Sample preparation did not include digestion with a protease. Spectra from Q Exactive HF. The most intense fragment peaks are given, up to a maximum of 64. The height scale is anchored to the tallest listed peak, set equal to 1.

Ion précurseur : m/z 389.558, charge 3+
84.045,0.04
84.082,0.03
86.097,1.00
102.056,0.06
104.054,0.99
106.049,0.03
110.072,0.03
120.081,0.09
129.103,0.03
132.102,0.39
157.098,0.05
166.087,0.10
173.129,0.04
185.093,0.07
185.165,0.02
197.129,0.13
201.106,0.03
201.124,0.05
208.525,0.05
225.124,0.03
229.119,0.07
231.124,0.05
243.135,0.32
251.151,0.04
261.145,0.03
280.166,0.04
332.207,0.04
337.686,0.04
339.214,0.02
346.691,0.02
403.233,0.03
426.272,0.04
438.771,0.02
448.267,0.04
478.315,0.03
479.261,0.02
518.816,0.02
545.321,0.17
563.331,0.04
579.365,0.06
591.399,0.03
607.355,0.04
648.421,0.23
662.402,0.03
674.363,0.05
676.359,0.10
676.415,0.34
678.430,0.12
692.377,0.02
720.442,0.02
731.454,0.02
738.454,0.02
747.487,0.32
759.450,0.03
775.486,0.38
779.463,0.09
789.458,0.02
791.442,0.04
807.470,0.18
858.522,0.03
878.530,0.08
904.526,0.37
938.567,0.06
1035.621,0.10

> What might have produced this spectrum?
  MPSLKHIVEL (secure)

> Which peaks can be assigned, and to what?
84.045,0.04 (Imm-E-H2O)
84.082,0.03 (Imm-K-NH3)
86.097,1.00 (Imm-L/I)
102.056,0.06 (Imm-E)
104.054,0.99 (Imm-M)
106.049,0.03 (unassigned)
110.072,0.03 (Imm-H)
120.081,0.09 (unassigned)
129.103,0.03 (unassigned)
132.102,0.39 (y1)
157.098,0.05 (internal PS-CO)
166.087,0.10 (unassigned)
173.129,0.04 (internal SL-CO)
185.093,0.07 (internal PS)
185.165,0.02 (unassigned)
197.129,0.13 (unassigned)
201.106,0.03 (a2)
201.124,0.05 (internal SL)
208.525,0.05 (unassigned)
225.124,0.03 (unassigned)
229.119,0.07 (internal VE)
231.124,0.05 (unassigned)
243.135,0.32 (y2-H2O)
251.151,0.04 (internal HI)
261.145,0.03 (y2)
280.166,0.04 (unassigned)
332.207,0.04 (unassigned)
337.686,0.04 (unassigned)
339.214,0.02 (unassigned)
346.691,0.02 (unassigned)
403.233,0.03 (unassigned)
426.272,0.04 (y7^2)
438.771,0.02 (unassigned)
448.267,0.04 (unassigned)
478.315,0.03 (internal KHIV)
479.261,0.02 (internal HIVE)
518.816,0.02 (unassigned)
545.321,0.17 (unassigned)
563.331,0.04 (internal PSLKH)
579.365,0.06 (unassigned)
591.399,0.03 (unassigned)
607.355,0.04 (unassigned)
648.421,0.23 (unassigned)
662.402,0.03 (unassigned)
674.363,0.05 (unassigned)
676.359,0.10 (b6-H2O)
676.415,0.34 (internal PSLKHI)
678.430,0.12 (unassigned)
692.377,0.02 (unassigned)
720.442,0.02 (y6-H2O)
731.454,0.02 (unassigned)
738.454,0.02 (y6)
747.487,0.32 (unassigned)
759.450,0.03 (unassigned)
775.486,0.38 (unassigned)
779.463,0.09 (unassigned)
789.458,0.02 (unassigned)
791.442,0.04 (unassigned)
807.470,0.18 (unassigned)
858.522,0.03 (unassigned)
878.530,0.08 (unassigned)
904.526,0.37 (unassigned)
938.567,0.06 (y8)
1035.621,0.10 (y9)